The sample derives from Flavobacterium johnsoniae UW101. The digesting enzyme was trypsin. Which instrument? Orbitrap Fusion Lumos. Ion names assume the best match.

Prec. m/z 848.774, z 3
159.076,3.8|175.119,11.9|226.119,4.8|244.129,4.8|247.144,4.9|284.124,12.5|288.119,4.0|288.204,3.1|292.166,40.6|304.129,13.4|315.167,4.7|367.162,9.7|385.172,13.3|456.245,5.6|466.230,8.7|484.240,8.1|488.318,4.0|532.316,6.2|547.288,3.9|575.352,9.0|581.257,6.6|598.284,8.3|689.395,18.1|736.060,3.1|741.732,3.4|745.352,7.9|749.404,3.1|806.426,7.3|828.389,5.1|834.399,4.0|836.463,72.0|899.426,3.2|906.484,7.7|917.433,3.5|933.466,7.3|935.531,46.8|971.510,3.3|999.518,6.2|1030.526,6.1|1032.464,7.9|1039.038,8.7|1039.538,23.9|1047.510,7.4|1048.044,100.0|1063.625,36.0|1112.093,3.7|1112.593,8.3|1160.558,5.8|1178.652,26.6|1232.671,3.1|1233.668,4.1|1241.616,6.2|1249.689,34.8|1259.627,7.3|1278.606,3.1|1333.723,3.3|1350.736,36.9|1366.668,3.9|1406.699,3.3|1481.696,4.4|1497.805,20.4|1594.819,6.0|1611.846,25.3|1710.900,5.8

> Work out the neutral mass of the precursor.
2543.300 Da. Working: subtract the proton mass 1.00728 from the m/z, then multiply by 3.

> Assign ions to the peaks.
175.119 y1 +R | 288.204 y2 +I | 488.318 y4 +SL | 575.352 y5 +S | 689.395 y6 +N | 836.463 y7 +F | 935.531 y8 +V | 1063.625 y9 +K | 532.316 y9^2 | 1178.652 y10 +D | 1249.689 y11 +A | 1350.736 y12 +T | 1497.805 y13 +F | 749.404 y13^2 | 1611.846 y14 +N | 806.426 y14^2 | 906.484 y16^2 +TV | 999.518 y18^2 +GE | 1048.044 y19^2 +P | 1112.093 y20^2 +K | 741.732 y20^3 | 159.076 b2 +AS | 547.288 b5 +YKP | 834.399 b8 +GET | 933.466 b9 +V | 1047.510 b10 +N | 1366.668 b13 +FTA | 1481.696 b14 +D | 1232.671 y11-NH3 | 1594.819 y14-NH3 | 1039.038 y19-H2O^2 | 1039.538 y19-NH3^2 | 304.129 b3-H2O | 1278.606 b12-NH3 | 244.129 int(DK) | 247.144 int(VF) | 284.124 int(PGE) | 288.119 int(GET) | 292.166 int(YK) | 315.167 int(TVN) | 385.172 int(PGET) | 484.240 int(PGETV) | 598.284 int(PGETVN) | 1112.593 y20^2 isotope | 1233.668 y11-NH3 isotope

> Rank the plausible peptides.
ASYKPGETVNFTADKVFNSSLIR, probability 99%